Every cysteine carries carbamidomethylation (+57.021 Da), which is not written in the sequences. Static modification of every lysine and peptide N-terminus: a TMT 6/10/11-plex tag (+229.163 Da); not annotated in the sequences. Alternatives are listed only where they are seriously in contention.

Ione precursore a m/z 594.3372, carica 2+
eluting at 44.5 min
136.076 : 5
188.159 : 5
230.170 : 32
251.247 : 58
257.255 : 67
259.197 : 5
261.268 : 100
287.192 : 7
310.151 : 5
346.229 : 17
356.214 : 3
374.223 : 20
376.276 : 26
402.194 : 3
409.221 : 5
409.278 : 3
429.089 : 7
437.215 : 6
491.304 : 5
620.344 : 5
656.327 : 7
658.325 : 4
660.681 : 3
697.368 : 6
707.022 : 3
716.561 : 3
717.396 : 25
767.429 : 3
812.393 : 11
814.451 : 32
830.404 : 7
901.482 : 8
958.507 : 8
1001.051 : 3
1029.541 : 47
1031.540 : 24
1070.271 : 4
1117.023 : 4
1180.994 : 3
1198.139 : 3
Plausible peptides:
* GSPPEDK, confident
Modified residues: only the fixed ones; Elemental formula: C46[13C]8H88N10[15N]2O17; Calculated mass: 1186.6599 Da; Neutral mass: 1186.660 Da; Stretches of unproven order: none
Marked peaks: intact tag = 230.170 | a1 = 259.197 | b1 = 287.192 | a2 = 346.229 | b2-H2O = 356.214 | b2 = 374.223 | y1 = 376.276 | y2 = 491.304 | y3 = 620.344 | b5 = 697.368 | y4 = 717.396 | b6 = 812.393 | y5 = 814.451 | y6 = 901.482

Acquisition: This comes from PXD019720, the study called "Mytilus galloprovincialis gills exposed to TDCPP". The specimen is from Mytilus galloprovincialis. The sample: run type: fraction series; material: gills; mixed conditions: control, solvent control (acetone) and TDCPP 10 µg/L at 7 and 28 days; extract: high pH reversed-phase peptide fraction; fraction: fraction 1. Digestion of the proteins employed trypsin. Spectrometer: LTQ Orbitrap Elite.